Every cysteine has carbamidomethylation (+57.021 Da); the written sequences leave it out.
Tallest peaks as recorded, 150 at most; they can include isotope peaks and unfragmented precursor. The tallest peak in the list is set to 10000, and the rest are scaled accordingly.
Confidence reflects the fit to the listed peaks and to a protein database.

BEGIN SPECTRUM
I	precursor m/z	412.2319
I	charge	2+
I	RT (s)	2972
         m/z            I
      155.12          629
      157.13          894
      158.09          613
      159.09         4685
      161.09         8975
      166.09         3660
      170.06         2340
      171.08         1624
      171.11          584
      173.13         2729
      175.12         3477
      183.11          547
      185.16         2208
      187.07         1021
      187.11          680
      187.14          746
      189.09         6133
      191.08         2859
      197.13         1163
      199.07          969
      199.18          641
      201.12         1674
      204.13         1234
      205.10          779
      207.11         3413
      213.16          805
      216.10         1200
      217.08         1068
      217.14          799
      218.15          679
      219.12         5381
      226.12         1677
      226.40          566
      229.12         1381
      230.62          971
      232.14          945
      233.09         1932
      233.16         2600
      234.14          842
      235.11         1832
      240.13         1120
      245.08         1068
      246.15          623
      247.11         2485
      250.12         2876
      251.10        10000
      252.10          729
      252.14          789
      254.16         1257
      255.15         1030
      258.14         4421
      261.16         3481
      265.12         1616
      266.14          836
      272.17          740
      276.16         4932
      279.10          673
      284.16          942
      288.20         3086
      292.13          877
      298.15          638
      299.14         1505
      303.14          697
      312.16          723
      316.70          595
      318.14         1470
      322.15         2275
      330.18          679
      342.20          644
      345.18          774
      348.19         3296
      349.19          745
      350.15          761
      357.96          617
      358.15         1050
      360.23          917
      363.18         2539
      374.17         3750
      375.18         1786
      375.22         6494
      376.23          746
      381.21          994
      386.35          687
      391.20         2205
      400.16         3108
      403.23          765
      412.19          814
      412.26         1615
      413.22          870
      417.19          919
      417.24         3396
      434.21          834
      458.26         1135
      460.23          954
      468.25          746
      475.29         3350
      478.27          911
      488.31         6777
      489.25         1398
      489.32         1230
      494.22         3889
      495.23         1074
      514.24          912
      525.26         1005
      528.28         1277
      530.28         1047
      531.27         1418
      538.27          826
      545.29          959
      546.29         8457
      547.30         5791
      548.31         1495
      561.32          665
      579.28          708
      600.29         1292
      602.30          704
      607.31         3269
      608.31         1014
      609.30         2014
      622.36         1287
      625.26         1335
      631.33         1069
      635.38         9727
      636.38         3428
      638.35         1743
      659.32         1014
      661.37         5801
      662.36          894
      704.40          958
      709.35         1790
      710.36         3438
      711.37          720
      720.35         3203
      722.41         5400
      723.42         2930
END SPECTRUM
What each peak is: y2 at 276.16, y3 at 375.22, y4 at 488.31, y5 at 635.38, y6 at 722.41, b2 at 189.09, y2-H2O at 258.14, y6-H2O at 704.40, b2-H2O at 171.08, b3-H2O at 318.14, a2 at 161.09, precursor-H2O 2+ at 403.23, int SFL-H2O at 330.18, int LVE at 342.20, int SFL at 348.19, int FLV at 360.23, int SFL isotope at 349.19, y3 isotope at 376.23, y5 isotope at 636.38, y6 isotope at 723.42
Best hit: TSFLVEK
ID confidence: very strong, 99%
Close rivals: none
Mods: none; Calculated mass: 822.4487 Da; Mass error: +0.6 ppm; Backbone bonds with an ion: 5 of 6; Precursor neutral mass: 822.449 Da

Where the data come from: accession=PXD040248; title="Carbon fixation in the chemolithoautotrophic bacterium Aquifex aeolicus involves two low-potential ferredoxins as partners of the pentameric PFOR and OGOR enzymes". This sample is of Aquifex aeolicus origin. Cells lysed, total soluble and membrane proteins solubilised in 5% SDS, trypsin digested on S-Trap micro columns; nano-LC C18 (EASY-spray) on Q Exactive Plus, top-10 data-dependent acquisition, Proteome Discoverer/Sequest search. Sample details: strain: VF5; material: cells; medium: SME mineral medium with thiosulfate under H2/CO2; time: late exponential phase; extract: total protein extract (5% SDS), S-Trap digestion. Enzyme: trypsin. Spectra were acquired by HCD fragmentation.